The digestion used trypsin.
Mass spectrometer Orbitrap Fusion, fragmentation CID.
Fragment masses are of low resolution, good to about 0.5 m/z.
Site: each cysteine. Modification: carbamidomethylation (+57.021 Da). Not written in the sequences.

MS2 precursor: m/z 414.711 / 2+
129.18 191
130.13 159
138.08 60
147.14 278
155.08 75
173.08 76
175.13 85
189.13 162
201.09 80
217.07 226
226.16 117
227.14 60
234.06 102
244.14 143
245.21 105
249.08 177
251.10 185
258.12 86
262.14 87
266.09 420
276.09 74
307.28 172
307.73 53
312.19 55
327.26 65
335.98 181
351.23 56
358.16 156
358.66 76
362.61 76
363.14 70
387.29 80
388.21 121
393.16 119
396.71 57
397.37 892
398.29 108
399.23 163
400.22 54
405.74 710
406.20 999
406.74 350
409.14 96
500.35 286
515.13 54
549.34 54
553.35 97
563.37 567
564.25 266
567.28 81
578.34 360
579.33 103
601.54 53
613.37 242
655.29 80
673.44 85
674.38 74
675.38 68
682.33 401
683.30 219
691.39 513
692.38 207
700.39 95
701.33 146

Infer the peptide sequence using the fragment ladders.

The precursor at m/z 414.711, charge 2+, has a neutral mass of 827.407 Da.

From the C-terminus, the y series, with water plus one proton (19.018) as its origin:
y1 147.14: +128.12 = K/Q
y2 262.14: +115.00 = D
y3 363.14: +101.00 = T
y5 563.37: +200.23 = a gap that fits A + E, or L/I + S, or T + V (order open)
y6 691.39: +128.02 = K/Q
Mass difference, last y ion to MH+: 137.02 = H

b series, N-terminal residue first, counted from a proton (1.007):
b2 266.09: +265.08 = a gap that fits H + K/Q (order open)
b? 567.28: +301.19 = a gap that fits D + W (order open)
b? 682.33: +115.05 = D
MH+ minus water minus the last b ion: 128.07 = K/Q

The steps fix H(K/Q)<200.23>TD(K/Q), where a mass stands for residues that they leave open.

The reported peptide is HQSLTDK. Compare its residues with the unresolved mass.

200.23: SL, 200.116 by calculation
Total: 827.414 Da calculated, 827.407 Da from the precursor.

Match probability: 99%
Fragment ions: y1+ 147.14, y2+ 262.14, y3+ 363.14, y5+ 563.37, y6+ 691.39, b2+ 266.09, b5+ 567.28, b6+ 682.33, y1-H2O+ 129.18, y2-H2O+ 244.14, b2-NH3+ 249.08, b5-H2O+ 549.34, prec-H2O++ 406.20, y5+ M+1 564.25, b6+ M+1 683.30, y6+ M+1 692.38